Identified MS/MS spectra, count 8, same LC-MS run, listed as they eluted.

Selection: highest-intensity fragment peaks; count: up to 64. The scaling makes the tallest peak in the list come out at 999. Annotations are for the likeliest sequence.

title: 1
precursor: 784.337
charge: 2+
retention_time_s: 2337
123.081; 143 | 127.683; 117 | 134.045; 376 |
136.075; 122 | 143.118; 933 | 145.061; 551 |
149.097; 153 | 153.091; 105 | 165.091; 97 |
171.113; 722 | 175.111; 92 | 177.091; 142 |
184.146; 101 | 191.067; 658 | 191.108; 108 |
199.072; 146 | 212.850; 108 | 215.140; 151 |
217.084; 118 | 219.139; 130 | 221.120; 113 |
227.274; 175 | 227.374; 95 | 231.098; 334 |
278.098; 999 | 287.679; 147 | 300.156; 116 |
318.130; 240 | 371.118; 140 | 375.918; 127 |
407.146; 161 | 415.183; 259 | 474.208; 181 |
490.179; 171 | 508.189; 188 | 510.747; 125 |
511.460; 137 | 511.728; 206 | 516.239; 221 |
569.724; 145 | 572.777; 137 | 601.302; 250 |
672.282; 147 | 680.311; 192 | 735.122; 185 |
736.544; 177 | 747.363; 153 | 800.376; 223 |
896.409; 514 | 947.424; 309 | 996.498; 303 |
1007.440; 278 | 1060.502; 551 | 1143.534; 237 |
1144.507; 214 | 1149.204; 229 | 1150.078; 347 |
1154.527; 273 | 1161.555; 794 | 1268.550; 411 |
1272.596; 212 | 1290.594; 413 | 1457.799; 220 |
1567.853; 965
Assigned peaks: 134.045 is y1, 191.067 is y2, 278.098 is y3, 407.146 is y4, 508.189 is y5, 896.409 is y8, 1268.550 is y11, 171.113 is b2, 300.156 is b3, 415.183 is b4, 672.282 is b6, 800.376 is b7, 947.424 is b8, 474.208 is b8++, 1060.502 is b9, 1161.555 is b10, 1290.594 is b11, 490.179 is y5-H2O, 1007.440 is y9-NH3, 996.498 is b9-CH4SO, 1143.534 is b10-H2O, 1144.507 is b10-NH3, 1272.596 is b11-H2O, 680.311 is b12-H2O++, 143.118 is a2, 145.061 is int. SG, 199.072 is int. ES-H2O, 215.140 is int. LT, 217.084 is int. ES, 231.098 is int. TE, 318.130 is int. TES
Hits:
1. GLEDEQKM[+15.9949]LTESGD (prob. 0.99)

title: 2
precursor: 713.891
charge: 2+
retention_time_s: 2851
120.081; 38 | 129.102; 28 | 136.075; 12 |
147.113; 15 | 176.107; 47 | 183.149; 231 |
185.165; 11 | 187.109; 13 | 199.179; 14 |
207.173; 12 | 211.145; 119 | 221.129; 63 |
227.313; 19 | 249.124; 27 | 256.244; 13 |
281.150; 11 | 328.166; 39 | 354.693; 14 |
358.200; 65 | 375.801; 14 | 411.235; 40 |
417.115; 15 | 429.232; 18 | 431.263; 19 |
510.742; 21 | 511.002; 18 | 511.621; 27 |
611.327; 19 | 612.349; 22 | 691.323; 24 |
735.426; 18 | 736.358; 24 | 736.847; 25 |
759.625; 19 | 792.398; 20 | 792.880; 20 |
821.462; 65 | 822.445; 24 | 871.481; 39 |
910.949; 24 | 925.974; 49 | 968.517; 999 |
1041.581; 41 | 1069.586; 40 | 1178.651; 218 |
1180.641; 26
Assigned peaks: 358.200 is y3, 429.232 is y4, 968.517 is y9, 1178.651 is y11, 249.124 is b2, 1069.586 is b10, 328.166 is b3-H2O, 221.129 is a2, 1041.581 is a10, 183.149 is int. PI-CO, 211.145 is int. PI, 611.327 is int. PARSQA, 120.081 is immonium F
Hits:
1. FTPIPARSQAPLE (prob. 0.90)

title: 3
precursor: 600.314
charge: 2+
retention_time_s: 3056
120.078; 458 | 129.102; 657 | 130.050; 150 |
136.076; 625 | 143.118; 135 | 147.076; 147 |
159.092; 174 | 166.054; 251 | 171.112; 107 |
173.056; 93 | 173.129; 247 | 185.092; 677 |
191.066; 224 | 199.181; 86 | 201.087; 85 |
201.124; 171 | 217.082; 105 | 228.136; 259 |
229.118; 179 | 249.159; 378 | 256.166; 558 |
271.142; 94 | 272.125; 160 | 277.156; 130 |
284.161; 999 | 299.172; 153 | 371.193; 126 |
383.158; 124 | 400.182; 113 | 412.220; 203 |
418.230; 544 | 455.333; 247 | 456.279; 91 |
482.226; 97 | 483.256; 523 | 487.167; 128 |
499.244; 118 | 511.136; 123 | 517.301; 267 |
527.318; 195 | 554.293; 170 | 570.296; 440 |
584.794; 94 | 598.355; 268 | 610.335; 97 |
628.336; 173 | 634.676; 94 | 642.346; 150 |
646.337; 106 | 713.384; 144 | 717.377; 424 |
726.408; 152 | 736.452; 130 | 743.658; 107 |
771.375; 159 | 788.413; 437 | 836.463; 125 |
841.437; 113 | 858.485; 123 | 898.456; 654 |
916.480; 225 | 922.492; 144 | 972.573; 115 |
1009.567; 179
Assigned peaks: 191.066 is y2, 418.230 is y4, 517.301 is y5, 646.337 is y6, 717.377 is y7, 788.413 is y8, 916.480 is y9, 185.092 is b2, 284.161 is b3, 412.220 is b4, 483.256 is b5, 554.293 is b6, 1009.567 is b10, 173.056 is y2-H2O, 272.125 is y3-H2O, 628.336 is y6-H2O, 898.456 is y9-H2O, 256.166 is a3, 143.118 is int. AV-CO, 171.112 is int. AV, 201.087 is int. AE, 201.124 is int. EV-CO, 228.136 is int. VQ, 229.118 is int. EV, 271.142 is int. QAA, 299.172 is int. AVQ, 371.193 is int. AAEV, 400.182 is int. QAAE, 456.279 is int. EVKV
Hits:
1. [+42.0106]-AAVQAAEVKVDG (prob. 0.99)

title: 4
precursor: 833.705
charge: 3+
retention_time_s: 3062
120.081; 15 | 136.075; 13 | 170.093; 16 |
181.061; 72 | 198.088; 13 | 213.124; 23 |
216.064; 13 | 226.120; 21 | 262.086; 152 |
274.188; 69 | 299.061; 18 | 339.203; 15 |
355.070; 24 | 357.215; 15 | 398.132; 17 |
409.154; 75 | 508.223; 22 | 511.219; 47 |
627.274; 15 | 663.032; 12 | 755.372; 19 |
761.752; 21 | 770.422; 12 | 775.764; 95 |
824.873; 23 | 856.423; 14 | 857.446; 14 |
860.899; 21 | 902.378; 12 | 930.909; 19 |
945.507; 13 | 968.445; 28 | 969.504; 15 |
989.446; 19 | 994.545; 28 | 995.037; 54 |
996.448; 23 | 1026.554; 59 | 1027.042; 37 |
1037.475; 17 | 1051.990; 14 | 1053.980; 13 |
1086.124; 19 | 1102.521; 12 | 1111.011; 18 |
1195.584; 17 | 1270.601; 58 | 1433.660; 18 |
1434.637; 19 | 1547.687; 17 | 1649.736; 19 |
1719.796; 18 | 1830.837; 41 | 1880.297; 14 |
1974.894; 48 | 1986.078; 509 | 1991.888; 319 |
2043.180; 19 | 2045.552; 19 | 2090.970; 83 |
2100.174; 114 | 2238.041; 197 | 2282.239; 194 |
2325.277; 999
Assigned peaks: 627.274 is y5, 755.372 is y6, 856.423 is y7, 969.504 is y8, 1270.601 is y11, 1433.660 is y12, 1547.687 is y13, 824.873 is y14++, 1719.796 is y15, 1991.888 is y18, 996.448 is y18++, 2090.970 is y19, 2238.041 is y20, 262.086 is b2, 409.154 is b3, 508.223 is b4, 1830.837 is y16-NH3, 1974.894 is y18-NH3, 1037.475 is y19-NH3++, 1111.011 is y20-NH3++, 198.088 is b2-CH4SO, 1053.980 is b19-NH3++, 120.081 is immonium F, 136.075 is immonium Y
Hits:
1. NM[+15.9949]FVGSQATNYGEDLTKNHDEL (prob. 0.99)

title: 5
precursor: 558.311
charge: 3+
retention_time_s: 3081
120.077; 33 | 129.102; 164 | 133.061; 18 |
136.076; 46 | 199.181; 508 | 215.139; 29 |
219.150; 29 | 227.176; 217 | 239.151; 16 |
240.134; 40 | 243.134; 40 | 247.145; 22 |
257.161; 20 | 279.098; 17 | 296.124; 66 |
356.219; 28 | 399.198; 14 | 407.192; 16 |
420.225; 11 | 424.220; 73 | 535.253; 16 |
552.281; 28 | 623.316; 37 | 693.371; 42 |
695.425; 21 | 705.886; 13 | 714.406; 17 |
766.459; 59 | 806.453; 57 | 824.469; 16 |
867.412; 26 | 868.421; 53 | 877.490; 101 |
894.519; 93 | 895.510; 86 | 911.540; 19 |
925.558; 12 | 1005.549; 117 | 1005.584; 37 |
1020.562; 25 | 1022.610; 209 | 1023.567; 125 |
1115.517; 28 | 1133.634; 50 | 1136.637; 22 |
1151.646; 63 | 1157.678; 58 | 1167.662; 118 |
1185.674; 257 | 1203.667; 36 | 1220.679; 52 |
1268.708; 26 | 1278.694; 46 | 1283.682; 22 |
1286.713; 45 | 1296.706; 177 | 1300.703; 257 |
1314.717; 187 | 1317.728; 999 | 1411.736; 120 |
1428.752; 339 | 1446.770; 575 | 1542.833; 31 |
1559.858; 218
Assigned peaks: 133.061 is y1, 296.124 is y2, 424.220 is y3, 552.281 is y4, 623.316 is y5, 1020.562 is y8, 1220.679 is y10, 1317.728 is y11, 1446.770 is y12, 1559.858 is y13, 227.176 is b2, 356.219 is b3, 279.098 is y2-NH3, 407.192 is y3-NH3, 535.253 is y4-NH3, 1300.703 is y11-NH3, 1428.752 is y12-H2O, 1542.833 is y13-NH3, 199.181 is a2, 215.139 is int. IE-CO, 243.134 is int. IE, 257.161 is int. QK, 420.225 is int. QKY, 695.425 is int. PSLRQL, 136.076 is immonium Y
Hits:
1. IIEPSLRQLAQKYN (prob. 0.99)

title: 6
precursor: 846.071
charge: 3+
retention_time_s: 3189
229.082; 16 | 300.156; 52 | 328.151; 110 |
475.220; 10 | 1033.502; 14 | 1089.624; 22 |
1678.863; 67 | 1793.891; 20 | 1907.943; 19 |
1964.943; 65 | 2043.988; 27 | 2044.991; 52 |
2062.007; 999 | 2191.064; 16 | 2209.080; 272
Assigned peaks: 1089.624 is y10, 1678.863 is y16, 1793.891 is y17, 1907.943 is y18, 1964.943 is y19, 2062.007 is y20, 2209.080 is y21, 229.082 is b2, 328.151 is b3, 475.220 is b4, 2043.988 is y20-H2O, 2044.991 is y20-NH3, 2191.064 is y21-H2O, 300.156 is a3
Hits:
1. [+42.0106]-ADVFPGNDSTASQDVANRFARKGA (prob. 0.90)

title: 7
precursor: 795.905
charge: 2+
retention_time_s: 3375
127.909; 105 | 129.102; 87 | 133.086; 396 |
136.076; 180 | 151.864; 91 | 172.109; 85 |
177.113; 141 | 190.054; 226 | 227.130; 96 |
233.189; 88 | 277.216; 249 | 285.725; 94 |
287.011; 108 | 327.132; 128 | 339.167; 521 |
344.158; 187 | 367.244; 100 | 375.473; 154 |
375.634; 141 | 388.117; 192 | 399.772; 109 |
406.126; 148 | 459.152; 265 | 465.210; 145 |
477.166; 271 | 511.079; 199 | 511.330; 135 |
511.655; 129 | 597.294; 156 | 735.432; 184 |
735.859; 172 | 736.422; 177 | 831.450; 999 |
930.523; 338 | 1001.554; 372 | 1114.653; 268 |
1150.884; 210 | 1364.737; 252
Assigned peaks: 465.210 is y4, 831.450 is y7, 930.523 is y8, 1001.554 is y9, 190.054 is b1, 406.126 is b3, 477.166 is b4, 388.117 is b3-H2O, 459.152 is b4-H2O, 367.244 is int. PRL
Hits:
1. [+42.0106]-M[+15.9949]ESALAVPRLPPHD (prob. 0.99)

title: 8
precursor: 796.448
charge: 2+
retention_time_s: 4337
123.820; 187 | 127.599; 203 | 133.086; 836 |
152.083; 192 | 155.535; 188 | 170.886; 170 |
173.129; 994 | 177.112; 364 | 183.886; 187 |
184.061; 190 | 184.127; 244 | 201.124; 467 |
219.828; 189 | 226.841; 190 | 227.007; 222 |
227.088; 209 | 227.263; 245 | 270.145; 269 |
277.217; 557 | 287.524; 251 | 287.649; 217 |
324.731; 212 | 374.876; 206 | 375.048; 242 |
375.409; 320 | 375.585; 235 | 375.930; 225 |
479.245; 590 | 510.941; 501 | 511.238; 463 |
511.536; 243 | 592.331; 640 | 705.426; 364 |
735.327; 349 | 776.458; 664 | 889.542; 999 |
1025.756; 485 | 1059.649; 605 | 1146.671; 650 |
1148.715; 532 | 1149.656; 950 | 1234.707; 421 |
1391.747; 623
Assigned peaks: 479.245 is y5, 592.331 is y6, 705.426 is y7, 776.458 is y8, 889.542 is y9, 1059.649 is y11, 1146.671 is y12, 1391.747 is y15, 201.124 is b2, 270.145 is b3-H2O, 173.129 is a2
Hits:
1. SISASSGLIALLSTGSK (prob. 0.99)

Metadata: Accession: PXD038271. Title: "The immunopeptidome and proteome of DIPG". The sample was taken from Homo sapiens. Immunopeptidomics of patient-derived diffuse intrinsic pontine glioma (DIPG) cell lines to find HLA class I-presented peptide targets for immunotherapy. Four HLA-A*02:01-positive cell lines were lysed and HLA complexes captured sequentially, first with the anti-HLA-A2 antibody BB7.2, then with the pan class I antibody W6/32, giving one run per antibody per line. Experimental condition: strain: SU-DIPG35; material: cultured cells; health: diffuse intrinsic pontine glioma; medium: tumor stem medium; extract: HLA-A2 peptide pull-down (BB7.2); method: Q Exactive Plus, nanoLC-MS/MS DDA. Take into account that no protease digestion was applied to these peptides.